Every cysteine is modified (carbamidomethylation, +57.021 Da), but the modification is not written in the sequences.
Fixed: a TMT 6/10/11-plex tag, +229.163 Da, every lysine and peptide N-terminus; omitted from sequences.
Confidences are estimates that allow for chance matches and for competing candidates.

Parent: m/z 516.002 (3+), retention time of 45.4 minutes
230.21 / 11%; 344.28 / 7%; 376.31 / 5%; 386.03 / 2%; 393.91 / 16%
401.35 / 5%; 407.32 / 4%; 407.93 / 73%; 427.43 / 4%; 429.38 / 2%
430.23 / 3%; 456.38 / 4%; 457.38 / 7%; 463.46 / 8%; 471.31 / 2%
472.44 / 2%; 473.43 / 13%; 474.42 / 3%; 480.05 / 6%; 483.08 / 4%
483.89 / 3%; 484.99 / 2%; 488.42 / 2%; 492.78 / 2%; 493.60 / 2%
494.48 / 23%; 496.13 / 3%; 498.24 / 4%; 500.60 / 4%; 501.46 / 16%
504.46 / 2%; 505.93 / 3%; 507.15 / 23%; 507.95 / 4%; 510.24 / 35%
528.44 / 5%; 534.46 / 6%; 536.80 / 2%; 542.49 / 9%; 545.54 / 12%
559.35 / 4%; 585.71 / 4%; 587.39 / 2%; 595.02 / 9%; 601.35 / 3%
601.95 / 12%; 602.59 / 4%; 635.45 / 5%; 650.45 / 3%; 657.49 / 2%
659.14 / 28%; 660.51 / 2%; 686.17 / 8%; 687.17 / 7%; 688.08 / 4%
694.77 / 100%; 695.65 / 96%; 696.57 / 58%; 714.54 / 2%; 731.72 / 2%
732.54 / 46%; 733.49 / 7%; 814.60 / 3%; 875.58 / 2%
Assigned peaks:
  376.31 y1+ +K
  463.46 y2+ +S
  534.46 y3+ +A
  635.45 y4+ +T
  732.54 y5+ +P
  545.54 y6++ +K
  601.95 y7++ +L
  344.28 b1+ +N
  457.38 b2+ +L
  814.60 b3+ +K
  407.93 b3++
  456.38 b4++ +P
  507.15 b5++ +T
  542.49 b6++ +A
  429.38 a2+
  510.24 p-H2O+++
  733.49 y5+ iso1
Best hit: NLKPTASK
Est. probability: 99%
Modifications: only the fixed ones
Calculated monoisotopic mass: 1544.9859 Da
Bonds covered: 7 of 7
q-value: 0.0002
Source protein: PDZ and LIM domain protein 4 (PDLIM4, P50479)
Protein positions: 234-241
Organism: Homo sapiens
Measured neutral mass: 1544.984 Da

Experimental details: organism=Homo sapiens. Digest: trypsin. Run on Orbitrap Fusion Lumos, fragmented with CID. Low-resolution MS/MS; allow 0.5 m/z on fragment masses.